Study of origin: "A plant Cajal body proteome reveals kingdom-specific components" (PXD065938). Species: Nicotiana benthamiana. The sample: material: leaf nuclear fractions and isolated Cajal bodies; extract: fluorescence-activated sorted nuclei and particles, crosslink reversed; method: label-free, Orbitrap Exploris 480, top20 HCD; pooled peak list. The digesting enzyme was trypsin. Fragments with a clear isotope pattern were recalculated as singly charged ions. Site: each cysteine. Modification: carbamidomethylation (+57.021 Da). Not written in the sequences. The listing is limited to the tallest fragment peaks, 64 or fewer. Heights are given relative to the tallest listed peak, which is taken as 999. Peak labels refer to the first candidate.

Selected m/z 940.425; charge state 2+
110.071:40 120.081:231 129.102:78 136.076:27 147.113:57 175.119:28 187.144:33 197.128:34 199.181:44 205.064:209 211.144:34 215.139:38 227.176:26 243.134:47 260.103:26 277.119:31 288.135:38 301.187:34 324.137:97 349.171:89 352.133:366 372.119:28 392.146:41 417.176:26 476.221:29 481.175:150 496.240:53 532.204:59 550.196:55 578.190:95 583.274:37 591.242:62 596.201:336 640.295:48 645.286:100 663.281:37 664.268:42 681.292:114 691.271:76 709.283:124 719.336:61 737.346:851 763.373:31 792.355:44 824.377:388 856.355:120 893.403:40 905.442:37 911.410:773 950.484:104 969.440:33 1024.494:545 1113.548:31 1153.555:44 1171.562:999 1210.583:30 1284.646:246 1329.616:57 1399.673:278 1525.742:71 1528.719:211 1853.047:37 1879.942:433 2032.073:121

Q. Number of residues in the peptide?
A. A total of 17 residues.

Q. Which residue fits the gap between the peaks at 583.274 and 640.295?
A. The difference is 57.021, which corresponds to glycine (G), residue mass 57.021.

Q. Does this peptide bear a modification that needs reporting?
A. The answer is no.

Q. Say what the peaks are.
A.
mz,ion
120.081,imm(F)
129.102,y1-18
136.076,imm(Y)
147.113,y1
349.171,y3
392.146,internal FED
496.240,y4
583.274,y5
591.242,internal PGSFSD
640.295,y6
719.336,y7-18
737.346,y7
824.377,y8
856.355,b7
893.403,y9-18
911.410,y9
969.440,b8
1024.494,y10

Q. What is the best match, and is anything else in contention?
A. MGFEDIYLSSPGSFSDK [99%]

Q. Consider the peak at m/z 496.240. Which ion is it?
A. The annotation at m/z 496.240 is y4, which stands for the last 4 residues (FSDK), charge 1+.

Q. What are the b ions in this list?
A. b7 and b8.

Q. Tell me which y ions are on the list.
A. y1, y3, y4, y5, y6, y7, y8, y9 and y10.

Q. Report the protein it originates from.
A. Uncharacterized protein LOC104243908 (LOC104243908, A0A1U7YFB0, Nicotiana sylvestris), residues 299 to 315; the same sequence is also encoded elsewhere (other genes: 1).